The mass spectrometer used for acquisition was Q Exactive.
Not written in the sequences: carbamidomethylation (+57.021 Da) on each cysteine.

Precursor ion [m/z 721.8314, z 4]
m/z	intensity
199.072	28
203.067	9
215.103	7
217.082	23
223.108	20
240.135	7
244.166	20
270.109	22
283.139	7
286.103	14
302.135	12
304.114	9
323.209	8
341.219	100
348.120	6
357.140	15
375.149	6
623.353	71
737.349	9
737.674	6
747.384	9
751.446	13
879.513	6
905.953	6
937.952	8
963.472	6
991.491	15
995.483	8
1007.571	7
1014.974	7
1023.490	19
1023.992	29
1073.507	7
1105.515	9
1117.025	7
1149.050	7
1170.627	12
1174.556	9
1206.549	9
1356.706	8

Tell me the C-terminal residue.
Lysine, written K.

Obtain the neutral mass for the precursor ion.
First m/z − 1.00728, then × 4: 2883.296 Da.

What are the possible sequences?
  ASESVDSYGNSFM[Oxidation]HWYQQKPGQPPK: secure, 99%

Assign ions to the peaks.
199.072  internal SE-H2O
203.067  internal DS
215.103  internal VD
217.082  internal SE
244.166  y2
270.109  b3-H2O
283.139  internal PGQ
286.103  internal SES-H2O
302.135  internal SVD
304.114  internal SES
323.209  y3-H2O
341.219  y3
357.140  b4-H2O
375.149  b4
623.353  y6
747.384  y12^2+
751.446  y7
879.513  y8
905.953  y15-CH4SO^2+
937.952  y15^2+
991.491  y17-CH4SO^2+
1007.571  y9
1014.974  y17-NH3^2+
1023.490  y17^2+
1023.992  y17^2+ iso1
1170.627  y10
1356.706  y11

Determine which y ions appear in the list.
y2, y3, y6, y7, y8, y9, y10, y11, y12, y15 and y17.

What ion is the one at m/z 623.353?
The ion at m/z 623.353 is y6, corresponding to the last 6 residues (PGQPPK), charge 1+.

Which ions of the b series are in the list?
b4.

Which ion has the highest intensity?
The ion at m/z 341.219 is y3, corresponding to the last 3 residues (PPK), charge 1+.